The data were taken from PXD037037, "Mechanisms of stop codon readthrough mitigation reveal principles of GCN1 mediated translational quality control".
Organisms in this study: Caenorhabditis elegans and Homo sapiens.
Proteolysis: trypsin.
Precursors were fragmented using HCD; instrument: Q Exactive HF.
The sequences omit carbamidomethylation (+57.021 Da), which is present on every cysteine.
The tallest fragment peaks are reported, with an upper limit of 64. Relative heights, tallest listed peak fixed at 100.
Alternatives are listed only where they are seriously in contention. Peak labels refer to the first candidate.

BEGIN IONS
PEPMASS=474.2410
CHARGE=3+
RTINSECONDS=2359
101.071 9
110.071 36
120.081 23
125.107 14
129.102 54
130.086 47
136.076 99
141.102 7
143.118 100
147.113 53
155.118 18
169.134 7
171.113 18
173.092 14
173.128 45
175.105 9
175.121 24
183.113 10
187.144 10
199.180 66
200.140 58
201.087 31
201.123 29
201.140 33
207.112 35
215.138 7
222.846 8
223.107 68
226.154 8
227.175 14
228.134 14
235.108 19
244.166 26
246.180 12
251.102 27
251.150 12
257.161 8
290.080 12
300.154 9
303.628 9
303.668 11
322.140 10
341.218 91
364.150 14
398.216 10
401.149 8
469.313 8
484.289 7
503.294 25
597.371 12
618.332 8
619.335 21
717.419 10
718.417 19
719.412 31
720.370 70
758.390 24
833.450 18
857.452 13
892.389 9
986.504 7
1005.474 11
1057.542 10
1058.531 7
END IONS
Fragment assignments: 147.113 = y1, 244.166 = y2, 341.218 = y3, 171.113 = y3^2+, 469.313 = y4, 758.390 = y6, 857.452 = y7, 986.504 = y8, 1057.542 = y9, 201.123 = b2, 129.102 = y1-H2O, 130.086 = y1-NH3, 226.154 = y2-H2O, 183.113 = b2-H2O, 173.128 = a2, 300.154 = int AEV, 322.140 = int SYA, 364.150 = int YAE, 136.076 = immonium Y
Hits:
#1 LSYAEVCQ(+0.98)KPPK - 0.98
Mods: deamidation on Q8 | Calculated monoisotopic mass: 1419.7068 Da | Matched intensity: 37% | Bond coverage: 9 of 11 | Protein: La-related protein 4 (LARP4, Q71RC2) | Protein positions: 617-628